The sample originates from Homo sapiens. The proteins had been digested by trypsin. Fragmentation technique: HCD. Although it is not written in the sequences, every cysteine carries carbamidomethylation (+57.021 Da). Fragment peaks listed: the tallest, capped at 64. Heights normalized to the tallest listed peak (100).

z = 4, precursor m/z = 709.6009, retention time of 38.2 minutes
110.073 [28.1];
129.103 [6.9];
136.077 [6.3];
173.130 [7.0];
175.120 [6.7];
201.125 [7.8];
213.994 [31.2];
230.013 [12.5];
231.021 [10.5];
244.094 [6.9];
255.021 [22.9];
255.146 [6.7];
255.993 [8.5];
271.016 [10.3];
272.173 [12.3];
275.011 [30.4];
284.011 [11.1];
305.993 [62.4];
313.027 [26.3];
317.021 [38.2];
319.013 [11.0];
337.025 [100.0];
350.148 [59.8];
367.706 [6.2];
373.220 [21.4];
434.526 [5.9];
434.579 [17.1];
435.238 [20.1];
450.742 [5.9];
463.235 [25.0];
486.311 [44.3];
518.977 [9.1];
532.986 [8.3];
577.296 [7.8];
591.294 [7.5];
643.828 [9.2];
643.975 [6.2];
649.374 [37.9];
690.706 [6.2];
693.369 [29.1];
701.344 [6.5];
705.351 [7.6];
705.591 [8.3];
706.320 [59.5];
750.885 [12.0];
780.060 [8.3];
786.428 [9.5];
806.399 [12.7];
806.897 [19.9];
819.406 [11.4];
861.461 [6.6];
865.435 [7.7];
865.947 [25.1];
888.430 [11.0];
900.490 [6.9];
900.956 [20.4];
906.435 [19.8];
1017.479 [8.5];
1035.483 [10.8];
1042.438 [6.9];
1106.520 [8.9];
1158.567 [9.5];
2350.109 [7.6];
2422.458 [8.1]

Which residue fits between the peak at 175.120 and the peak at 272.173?
Taking the difference yields 97.053, in agreement with proline (P), residue mass 97.053.

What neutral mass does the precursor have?
In daltons, 2834.374, from (m/z − 1.00728) × 4.

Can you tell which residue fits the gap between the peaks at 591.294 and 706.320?
A difference of 115.026 is observed; it matches aspartate (D), residue mass 115.027.

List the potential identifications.
#1 (pyro)-QTHLQDLSEATQDVKEENHYLTPR [0.99]

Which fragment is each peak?
b3: 350.148
b6: 706.320
y4: 486.311
y5: 649.374
y11++: 693.369
imm(H): 110.073
b4: 463.235
y3: 373.220
y15++: 900.956
a4: 435.238
y13-NH3++ isotope: 806.897
b8: 906.435
y13-NH3++: 806.399
y2: 272.173
y12++: 750.885
b7: 819.406
b8-H2O: 888.430
b9: 1035.483
y6: 786.428
y9: 1158.567
y10++: 643.828
b10: 1106.520
b9-H2O: 1017.479
int LS: 201.125
y14+++: 577.296
y14++: 865.435
precursor-NH3++++: 705.351
b20: 2350.109
b5: 591.294
int LS-CO: 173.130
y7: 900.490
int QD: 244.094
y2-NH3: 255.146
y1: 175.120
imm(Y): 136.077
y16+++: 643.975
y7++: 450.742

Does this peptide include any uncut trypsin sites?
1 found, after K15.